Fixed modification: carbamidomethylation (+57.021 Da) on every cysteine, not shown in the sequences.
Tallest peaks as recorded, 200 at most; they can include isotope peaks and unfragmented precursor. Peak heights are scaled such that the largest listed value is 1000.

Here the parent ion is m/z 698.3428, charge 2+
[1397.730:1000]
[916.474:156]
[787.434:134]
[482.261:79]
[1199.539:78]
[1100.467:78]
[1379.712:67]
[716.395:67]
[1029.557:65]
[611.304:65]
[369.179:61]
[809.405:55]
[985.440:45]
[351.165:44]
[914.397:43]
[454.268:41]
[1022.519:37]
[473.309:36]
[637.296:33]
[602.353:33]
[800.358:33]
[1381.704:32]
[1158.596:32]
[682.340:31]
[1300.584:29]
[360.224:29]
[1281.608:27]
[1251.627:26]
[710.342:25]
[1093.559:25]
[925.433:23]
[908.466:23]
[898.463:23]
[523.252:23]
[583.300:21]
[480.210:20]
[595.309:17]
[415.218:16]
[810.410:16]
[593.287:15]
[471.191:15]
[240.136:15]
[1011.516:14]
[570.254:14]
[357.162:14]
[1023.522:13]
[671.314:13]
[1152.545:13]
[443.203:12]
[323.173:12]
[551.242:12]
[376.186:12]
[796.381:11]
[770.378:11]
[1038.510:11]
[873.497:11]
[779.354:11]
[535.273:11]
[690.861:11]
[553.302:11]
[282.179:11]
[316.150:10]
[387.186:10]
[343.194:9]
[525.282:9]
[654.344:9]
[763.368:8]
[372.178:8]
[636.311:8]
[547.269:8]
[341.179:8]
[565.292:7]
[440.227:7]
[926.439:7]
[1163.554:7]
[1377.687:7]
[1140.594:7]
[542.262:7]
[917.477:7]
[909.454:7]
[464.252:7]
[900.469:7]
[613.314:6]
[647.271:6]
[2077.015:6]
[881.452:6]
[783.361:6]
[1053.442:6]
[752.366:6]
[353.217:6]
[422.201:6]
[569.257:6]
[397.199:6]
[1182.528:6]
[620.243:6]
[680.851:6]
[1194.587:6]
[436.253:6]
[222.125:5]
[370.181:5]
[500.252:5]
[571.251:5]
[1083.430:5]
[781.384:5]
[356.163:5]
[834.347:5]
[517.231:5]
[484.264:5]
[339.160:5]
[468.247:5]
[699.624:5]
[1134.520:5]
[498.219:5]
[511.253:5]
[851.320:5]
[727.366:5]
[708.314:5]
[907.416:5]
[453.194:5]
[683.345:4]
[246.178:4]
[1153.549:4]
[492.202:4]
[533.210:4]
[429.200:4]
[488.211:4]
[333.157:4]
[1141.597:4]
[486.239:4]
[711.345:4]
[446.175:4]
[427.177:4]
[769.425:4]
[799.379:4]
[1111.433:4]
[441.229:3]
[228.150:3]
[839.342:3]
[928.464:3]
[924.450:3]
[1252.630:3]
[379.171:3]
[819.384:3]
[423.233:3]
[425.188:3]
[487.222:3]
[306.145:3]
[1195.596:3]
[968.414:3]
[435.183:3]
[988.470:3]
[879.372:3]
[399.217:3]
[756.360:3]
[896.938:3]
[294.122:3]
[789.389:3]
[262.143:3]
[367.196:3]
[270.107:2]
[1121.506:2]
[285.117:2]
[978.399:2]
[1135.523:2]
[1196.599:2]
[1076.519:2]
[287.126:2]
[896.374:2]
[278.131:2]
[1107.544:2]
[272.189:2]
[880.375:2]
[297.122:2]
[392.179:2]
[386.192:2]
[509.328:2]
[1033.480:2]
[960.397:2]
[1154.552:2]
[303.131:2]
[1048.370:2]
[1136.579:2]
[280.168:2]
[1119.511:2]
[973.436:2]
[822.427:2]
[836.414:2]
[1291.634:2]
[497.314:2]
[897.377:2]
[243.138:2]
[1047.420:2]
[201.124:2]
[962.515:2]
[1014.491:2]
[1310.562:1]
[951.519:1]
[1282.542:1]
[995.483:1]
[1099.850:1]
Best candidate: NSTANVVDGDYIK
Certainty: 90%
Modified residues: none | Formula: C59H94N16O23 | Precursor mass error: +2.3 ppm | Intensity explained: 9% | From protein: SusC-like TonB-dependent receptor (Fjoh_3802, A5FDB2)
Peaks accounted for:
285.117 → b3-H2O
303.131 → b3
356.163 → b4-H2O
471.191 → b5-NH3
488.211 → b5
570.254 → b6-NH3
595.309 → y5
710.342 → y6
711.345 → y6+i
783.361 → b8-H2O
809.405 → y7
810.410 → y7+i
908.466 → y8
973.436 → b10
1022.519 → y9
1023.522 → y9+i
1076.519 → y10-NH3
1093.559 → y10
1194.587 → y11
1195.596 → y11+i
1196.599 → y11+2i
1281.608 → y12

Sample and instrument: Species sampled: Flavobacterium johnsoniae. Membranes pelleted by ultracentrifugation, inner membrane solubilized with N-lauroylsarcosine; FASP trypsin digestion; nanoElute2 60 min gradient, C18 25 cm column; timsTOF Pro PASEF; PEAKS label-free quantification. Digestion protease: trypsin. Measured on timsTOF Pro.